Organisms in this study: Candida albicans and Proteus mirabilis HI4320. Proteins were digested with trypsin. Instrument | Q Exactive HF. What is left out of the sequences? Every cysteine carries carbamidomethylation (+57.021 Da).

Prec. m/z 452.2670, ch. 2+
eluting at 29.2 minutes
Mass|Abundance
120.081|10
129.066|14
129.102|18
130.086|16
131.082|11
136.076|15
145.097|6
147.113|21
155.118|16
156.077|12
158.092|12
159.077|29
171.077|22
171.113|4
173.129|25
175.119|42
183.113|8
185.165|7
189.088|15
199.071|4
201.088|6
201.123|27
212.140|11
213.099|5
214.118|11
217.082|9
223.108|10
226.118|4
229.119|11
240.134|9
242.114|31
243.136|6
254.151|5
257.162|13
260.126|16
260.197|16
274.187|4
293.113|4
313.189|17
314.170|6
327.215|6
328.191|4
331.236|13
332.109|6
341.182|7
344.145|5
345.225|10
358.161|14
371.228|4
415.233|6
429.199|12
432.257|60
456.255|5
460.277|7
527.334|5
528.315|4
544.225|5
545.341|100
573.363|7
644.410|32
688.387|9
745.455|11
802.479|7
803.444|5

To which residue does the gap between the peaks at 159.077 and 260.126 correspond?
The match is threonine (T): gap 101.049, residue mass 101.048.

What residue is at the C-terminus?
Arginine (R)

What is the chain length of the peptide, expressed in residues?
It has 9 residues.

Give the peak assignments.
175.12 [y1 +R], 274.19 [y2 +V], 345.23 [y3 +A], 432.26 [y4 +S], 545.34 [y5 +L], 644.41 [y6 +V], 745.46 [y7 +T], 802.48 [y8 +G], 159.08 [b2 +TG], 260.13 [b3 +T], 158.09 [y1-NH3], 257.16 [y2-NH3], 327.22 [y3-H2O], 415.23 [y4-NH3], 527.33 [y5-H2O], 528.32 [y5-NH3], 242.11 [b3-H2O], 341.18 [b4-H2O], 131.08 [a2], 171.11 [AV internal], 173.13 [TV-CO internal], 183.11 [TV-H2O internal], 201.12 [TV internal], 371.23 [GTVL internal]

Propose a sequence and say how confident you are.
TGTVLSAVR, 99%
Looks chimeric with: TDDIEALK [z=2] - 147.11 [y1], 217.08 [b2], 260.20 [y2], 331.24 [y3], 332.11 [b3], 460.28 [y4], 573.36 [y5], 688.39 [y6]